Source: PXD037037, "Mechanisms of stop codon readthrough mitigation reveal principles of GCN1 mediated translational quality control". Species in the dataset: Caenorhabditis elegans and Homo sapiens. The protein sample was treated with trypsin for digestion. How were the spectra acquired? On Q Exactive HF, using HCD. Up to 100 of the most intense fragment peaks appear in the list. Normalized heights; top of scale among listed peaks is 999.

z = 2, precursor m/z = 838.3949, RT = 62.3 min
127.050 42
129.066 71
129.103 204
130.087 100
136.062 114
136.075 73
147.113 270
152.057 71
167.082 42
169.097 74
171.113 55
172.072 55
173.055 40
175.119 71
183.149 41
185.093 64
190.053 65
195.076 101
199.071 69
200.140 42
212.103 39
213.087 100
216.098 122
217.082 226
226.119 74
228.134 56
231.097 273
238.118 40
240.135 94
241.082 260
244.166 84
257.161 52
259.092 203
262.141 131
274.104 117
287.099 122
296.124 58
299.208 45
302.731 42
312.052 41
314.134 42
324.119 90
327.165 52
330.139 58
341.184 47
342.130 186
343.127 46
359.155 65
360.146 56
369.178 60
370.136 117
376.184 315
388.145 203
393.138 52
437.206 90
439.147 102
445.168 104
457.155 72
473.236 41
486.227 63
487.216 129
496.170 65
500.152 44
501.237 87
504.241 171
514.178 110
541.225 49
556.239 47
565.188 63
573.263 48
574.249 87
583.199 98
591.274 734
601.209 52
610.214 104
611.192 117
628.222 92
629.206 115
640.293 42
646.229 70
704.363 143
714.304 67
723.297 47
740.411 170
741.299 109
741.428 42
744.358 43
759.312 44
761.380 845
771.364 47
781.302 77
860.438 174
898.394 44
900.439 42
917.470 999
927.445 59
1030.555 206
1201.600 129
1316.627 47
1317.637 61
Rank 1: EETDGNIGVGISQNDK [confident, 99%]
Modified residues: none | Calculated monoisotopic mass: 1674.7697 Da | Precursor mass error: +3.3 ppm | Source protein: Laminin-like protein epi-1 (epi-1, Q21313) | Species: Caenorhabditis elegans | Measured neutral mass: 1674.775 Da
Annotated peaks: 129.10 is y1-18, 130.09 is y1-17, 147.11 is y1, 171.11 is internal-IG, 172.07 is internal-GN, 173.06 is internal-DG, 199.07 is internal-TD-18, 200.14 is internal-NI-28, 216.10 is internal-SQ, 217.08 is internal-TD, 228.13 is internal-NI, 231.10 is a2, 241.08 is b2-18, 259.09 is b2, 262.14 is y2, 274.10 is internal-TDG, 287.10 is internal-DGN, 330.14 is internal-SQN, 342.13 is b3-18, 359.16 is y3-17, 360.15 is b3, 376.18 is y3, 388.15 is internal-TDGN, 445.17 is internal-SQND, 457.16 is b4-18, 486.23 is y4-18, 487.22 is y4-17, 504.24 is y4, 514.18 is b5-18, 573.26 is y5-18, 574.25 is y5-17, 591.27 is y5, 628.22 is b6-18, 629.21 is b6-17, 646.23 is b6, 704.36 is y6, 741.30 is b7-18, 744.36 is y7-17, 759.31 is b7, 761.38 is y7, 860.44 is y8, 898.39 is b9-17, 900.44 is y9-17, 917.47 is y9, 1030.56 is y10, 1201.60 is y12, 1316.63 is y13, 1317.64 is y13 13C